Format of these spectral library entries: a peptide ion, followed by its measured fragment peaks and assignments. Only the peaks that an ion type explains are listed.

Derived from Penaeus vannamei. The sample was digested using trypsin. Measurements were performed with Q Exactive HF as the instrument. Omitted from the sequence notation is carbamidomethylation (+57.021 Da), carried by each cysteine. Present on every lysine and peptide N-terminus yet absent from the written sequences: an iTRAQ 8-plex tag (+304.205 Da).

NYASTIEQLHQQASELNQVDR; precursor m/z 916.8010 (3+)
- 101.071/13 [imm(Q)]
- 110.071/100 [imm(H)]
- 136.076/12 [imm(Y)]
- 175.119/68 [y1]
- 251.150/8 [int(LH)]
- 266.124/17 [int(HQ)]
- 290.145/9 [y2]
- 419.252/39 [b1]
- 554.324/11 [a2]
- 582.320/22 [b2]
- 631.315/16 [y5]
- 635.309/9 [y11-H2O++]
- 653.355/20 [b3]
- 712.846/36 [y12++]
- 722.374/10 [b4-H2O]
- 731.385/19 [b10++]
- 740.391/23 [b4]
- 744.401/21 [y6]
- 795.413/27 [b11++]
- 823.422/15 [b5-H2O]
- 841.432/26 [b5]
- 859.440/18 [b12++]
- 873.443/10 [y7]
- 894.960/11 [b13++]
- 910.802/9 [precursor-H2O+++]
- 911.128/28 [precursor-NH3+++]
- 936.499/9 [b6-H2O]
- 954.520/23 [b6]
- 960.476/38 [y8]
- 1031.510/52 [y9]
- 1083.558/32 [b7]
- 1142.543/17 [y10-NH3]
- 1159.570/58 [y10]
- 1211.616/38 [b8]
- 1270.603/22 [y11-NH3]
- 1287.629/53 [y11]
- 1324.702/35 [b9]
- 1424.685/34 [y12]
Estimated probability: 0.99

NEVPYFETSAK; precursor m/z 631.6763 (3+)
- 102.055/23 [imm(E)]
- 136.076/57 [imm(Y)]
- 419.250/24 [b1]
- 420.236/30 [y5++]
- 451.315/100 [y1]
- 522.354/30 [y2]
- 548.294/70 [b2]
- 592.362/20 [y3-NH3]
- 609.389/19 [y3]
- 647.365/85 [b3]
- 710.435/20 [y4]
- 907.482/24 [b5]
Estimated probability: 0.99

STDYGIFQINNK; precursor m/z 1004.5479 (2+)
- 392.242/34 [b1]
- 451.316/48 [y1]
- 493.292/10 [b2]
- 565.360/25 [y2]
- 608.318/100 [b3]
- 679.404/36 [y3]
- 743.388/9 [a4]
- 771.381/24 [b4]
- 792.485/18 [y4]
- 828.403/49 [b5]
- 913.496/26 [a6]
- 920.546/10 [y5]
- 941.487/49 [b6]
- 996.039/15 [precursor-NH3++]
- 1067.616/19 [y6]
- 1088.558/23 [b7]
- 1216.614/32 [b8]
- 1329.691/10 [b9]
- 1400.781/10 [y9]
Estimated probability: 0.99

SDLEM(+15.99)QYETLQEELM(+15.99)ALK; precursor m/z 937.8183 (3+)
- 101.071/14 [imm(Q)]
- 102.055/12 [imm(E)]
- 136.076/58 [imm(Y)]
- 387.151/14 [int(QEE)]
- 392.240/17 [b1]
- 451.314/100 [y1]
- 507.268/23 [b2]
- 564.399/36 [y2]
- 620.355/18 [b3]
- 635.437/39 [y3]
- 718.472/16 [y4-CH4SO]
- 749.393/32 [b4]
- 782.476/20 [y4]
- 831.559/10 [y5-CH4SO]
- 896.418/18 [b5]
- 1024.477/36 [b6]
- 1187.551/14 [b7]
- 1316.595/14 [b8]
- 1399.636/9 [b9-H2O]
- 1417.644/8 [b9]
Estimated probability: 0.99

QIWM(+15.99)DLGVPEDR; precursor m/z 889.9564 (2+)
- 159.091/22 [imm(W)]
- 175.119/100 [y1]
- 290.145/25 [y2]
- 433.268/89 [b1]
- 499.213/17 [y4-NH3]
- 516.241/42 [y4]
- 518.357/11 [a2]
- 546.352/33 [b2]
- 672.332/12 [y6]
- 715.411/17 [b3-NH3]
- 785.414/49 [y7]
- 857.955/75 [precursor-CH4SO++]
- 930.502/12 [b5-CH4SO]
- 983.482/12 [y9-CH4SO]
- 1169.565/27 [y10-CH4SO]
- 1282.645/20 [y11-CH4SO]
Estimated probability: 0.99

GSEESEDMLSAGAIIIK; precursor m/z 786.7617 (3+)
- 102.055/9 [imm(E)]
- 104.053/22 [imm(M)]
- 216.098/9 [int(SAG)]
- 451.314/100 [y1]
- 564.401/42 [y2]
- 677.486/26 [y3]
- 707.347/18 [b4]
- 790.570/10 [y4]
- 918.626/8 [y6]
- 1038.448/40 [b7]
- 1169.487/26 [b8]
- 1282.580/7 [b9]
Estimated probability: 0.99